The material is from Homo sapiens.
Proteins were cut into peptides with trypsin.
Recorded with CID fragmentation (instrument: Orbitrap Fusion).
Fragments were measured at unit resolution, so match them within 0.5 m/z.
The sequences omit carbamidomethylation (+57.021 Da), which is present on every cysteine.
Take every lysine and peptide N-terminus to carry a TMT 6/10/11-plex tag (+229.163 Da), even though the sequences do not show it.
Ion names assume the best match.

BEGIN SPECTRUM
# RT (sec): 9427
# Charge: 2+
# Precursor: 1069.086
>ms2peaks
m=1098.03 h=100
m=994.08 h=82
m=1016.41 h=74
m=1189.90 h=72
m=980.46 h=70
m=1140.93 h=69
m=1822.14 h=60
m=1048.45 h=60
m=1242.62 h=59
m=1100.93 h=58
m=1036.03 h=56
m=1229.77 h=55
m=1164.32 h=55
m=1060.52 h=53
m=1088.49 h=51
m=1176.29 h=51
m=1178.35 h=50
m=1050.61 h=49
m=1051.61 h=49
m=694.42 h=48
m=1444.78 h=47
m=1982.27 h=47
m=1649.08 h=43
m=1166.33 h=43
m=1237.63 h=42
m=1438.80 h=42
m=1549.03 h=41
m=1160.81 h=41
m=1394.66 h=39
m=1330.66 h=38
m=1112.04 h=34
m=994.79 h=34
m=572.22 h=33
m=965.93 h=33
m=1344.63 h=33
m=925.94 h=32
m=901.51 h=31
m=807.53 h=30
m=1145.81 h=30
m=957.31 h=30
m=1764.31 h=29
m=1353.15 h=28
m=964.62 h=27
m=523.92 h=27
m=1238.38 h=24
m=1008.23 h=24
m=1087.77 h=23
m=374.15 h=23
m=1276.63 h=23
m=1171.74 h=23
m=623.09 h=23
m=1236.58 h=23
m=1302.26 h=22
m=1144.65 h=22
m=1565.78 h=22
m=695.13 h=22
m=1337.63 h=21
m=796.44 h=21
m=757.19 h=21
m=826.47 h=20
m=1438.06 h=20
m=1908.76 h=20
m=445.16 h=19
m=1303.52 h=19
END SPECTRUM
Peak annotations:
- 694.42: y4+
- 807.53: y5+
- 1050.61: y7+
- 1236.58: y8+
- 1565.78: y12+
- 572.22: b4+
- 757.19: b6+
- 901.51: b8+
- 1087.77: b9+
- 1144.65: b10+
- 1330.66: b11+
- 1276.63: y9-NH3+
- 826.47: b7-H2O+
- 445.16: a3+
- 1060.52: p-H2O++
ID: SVGVQGSGWGWLGFNK (confidence 0.99)
PTMs: only the fixed ones | Chemical formula: C94[13C]8H151N23[15N]2O25 | Calculated mass: 2136.1522 Da | Bonds covered: 7 of 15 | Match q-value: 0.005 | Protein match: Superoxide dismutase [Mn], mitochondrial (SOD2, P04179) | Protein positions: 139-154 | Taxon: Homo sapiens | Measured neutral mass: 2136.157 Da